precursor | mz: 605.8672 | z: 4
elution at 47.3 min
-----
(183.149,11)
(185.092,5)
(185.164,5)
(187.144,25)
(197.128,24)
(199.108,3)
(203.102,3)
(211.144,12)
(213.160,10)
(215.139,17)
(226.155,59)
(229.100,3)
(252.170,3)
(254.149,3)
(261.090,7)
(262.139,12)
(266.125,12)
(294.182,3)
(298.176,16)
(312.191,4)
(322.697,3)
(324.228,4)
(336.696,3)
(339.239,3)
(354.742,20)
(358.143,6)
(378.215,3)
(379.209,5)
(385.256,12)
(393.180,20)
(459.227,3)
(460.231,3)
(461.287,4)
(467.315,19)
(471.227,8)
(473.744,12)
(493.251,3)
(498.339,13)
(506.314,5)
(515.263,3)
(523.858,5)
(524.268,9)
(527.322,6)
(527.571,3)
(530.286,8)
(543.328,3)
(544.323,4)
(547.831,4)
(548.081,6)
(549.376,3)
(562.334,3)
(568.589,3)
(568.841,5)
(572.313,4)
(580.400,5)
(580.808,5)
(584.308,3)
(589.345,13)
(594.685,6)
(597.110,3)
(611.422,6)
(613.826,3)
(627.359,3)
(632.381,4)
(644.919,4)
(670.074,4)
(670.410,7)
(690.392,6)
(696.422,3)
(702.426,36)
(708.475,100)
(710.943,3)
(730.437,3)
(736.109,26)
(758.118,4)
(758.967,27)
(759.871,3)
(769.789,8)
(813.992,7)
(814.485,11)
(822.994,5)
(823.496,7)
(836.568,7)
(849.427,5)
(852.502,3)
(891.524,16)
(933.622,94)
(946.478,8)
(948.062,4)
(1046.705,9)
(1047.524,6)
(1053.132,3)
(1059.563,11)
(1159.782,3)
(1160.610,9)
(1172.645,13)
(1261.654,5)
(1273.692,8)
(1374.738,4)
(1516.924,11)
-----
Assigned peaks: 385.26 y3 +PLR | 498.34 y4 +L | 611.42 y5 +I | 708.48 y6 +P | 354.74 y6 2+ | 836.57 y7 +K | 933.62 y8 +P | 467.32 y8 2+ | 1046.71 y9 +I | 523.86 y9 2+ | 1159.78 y10 +I | 580.40 y10 2+ | 644.92 y11 2+ +E | 1516.92 y13 +PM | 758.97 y13 2+ | 506.31 y13 3+ | 822.99 y14 2+ +Q | 891.52 y15 2+ +H | 594.69 y15 3+ | 948.06 y16 2+ +L | 632.38 y16 3+ | 670.07 y17 3+ +L | 1053.13 y18 2+ +P | 702.43 y18 3+ | 736.11 y19 3+ +T | 769.79 y20 3+ +T | 215.14 b2 +LT | 1261.65 b11 | 1374.74 b12 +I | 813.99 y14-H2O 2+ | 814.49 y14-NH3 2+ | 197.13 b2-H2O | 298.18 b3-H2O | 187.14 a2 | 183.15 PL-CO internal | 185.09 TT-H2O internal | 199.11 TP internal | 203.10 TT internal | 211.14 PL internal | 226.16 PK internal | 229.10 PM internal | 261.09 ME internal | 266.13 HQ internal | 294.18 TPL-H2O internal | 312.19 TPL internal | 324.23 PLL internal | 339.24 IPK internal | 358.14 PME internal | 379.21 LHQ internal | 461.29 PLLH internal | 471.23 PMEI internal | 549.38 PKPIL internal | 584.31 PMEII internal | 589.35 PLLHQ internal | 670.41 y17 3+ isotope | 823.50 y14 2+ isotope
Ranking:
  LTTPLLHQPMEIIPKPILPLR, 99%
Modifications: none
Error: +0.3 ppm
Intensity explained: 76%
Cleavages seen: 17 of 20
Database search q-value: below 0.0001
Protein match: Amine oxidase domain-containing protein (CTHT_0057670, G0SCL6)
Species: Chaetomium thermophilum
Precursor neutral mass: 2419.440 Da
Order not fixed by the main ion series: P9-M10, P19-R21

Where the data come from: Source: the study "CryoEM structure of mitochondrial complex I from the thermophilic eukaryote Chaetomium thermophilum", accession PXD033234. This one is from Thermochaetoides thermophila. Mitochondrial complex I was purified from the thermophilic fungus Chaetomium thermophilum for a cryo-EM structure study. A single proteomic run checks the protein composition of the purified complex. Experimental condition: material: purified mitochondrial complex I. The proteins had been digested by trypsin. Mass spectrometer Orbitrap Fusion Lumos, fragmentation HCD.